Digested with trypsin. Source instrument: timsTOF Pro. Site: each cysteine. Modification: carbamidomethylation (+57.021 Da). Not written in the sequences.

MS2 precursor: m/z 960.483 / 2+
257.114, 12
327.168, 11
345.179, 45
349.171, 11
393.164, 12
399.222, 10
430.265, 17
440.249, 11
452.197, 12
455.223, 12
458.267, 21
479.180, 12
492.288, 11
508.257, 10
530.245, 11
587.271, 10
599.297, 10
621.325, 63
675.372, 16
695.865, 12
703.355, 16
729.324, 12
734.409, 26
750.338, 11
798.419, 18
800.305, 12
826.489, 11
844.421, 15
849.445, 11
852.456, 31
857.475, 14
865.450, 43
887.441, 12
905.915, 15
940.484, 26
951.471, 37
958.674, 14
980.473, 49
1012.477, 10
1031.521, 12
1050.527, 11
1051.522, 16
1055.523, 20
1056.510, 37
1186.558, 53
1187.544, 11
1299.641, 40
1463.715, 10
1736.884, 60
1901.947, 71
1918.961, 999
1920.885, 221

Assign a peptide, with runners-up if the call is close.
{"SKEIYLMN[+0.9840]AAEAYFLR": "99%"}

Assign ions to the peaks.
{"798.419": "y6", "940.484": "y8", "1055.523": "y9", "1186.558": "y10", "1299.641": "y11", "345.179": "b3", "458.267": "b4", "621.325": "b5", "734.409": "b6", "865.450": "b7", "980.473": "b8", "1051.522": "b9", "844.421": "y14-NH3 2+", "327.168": "b3-H2O", "440.249": "b4-H2O", "430.265": "a4", "951.471": "p-H2O 2+"}

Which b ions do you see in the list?
b3, b4, b5, b6, b7, b8 and b9.

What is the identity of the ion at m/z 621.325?
m/z 621.325 is labelled b5, which refers to the first 5 residues (SKEIY), charge 1+.

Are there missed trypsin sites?
1, namely after K2.

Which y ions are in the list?
y6, y8, y9, y10 and y11.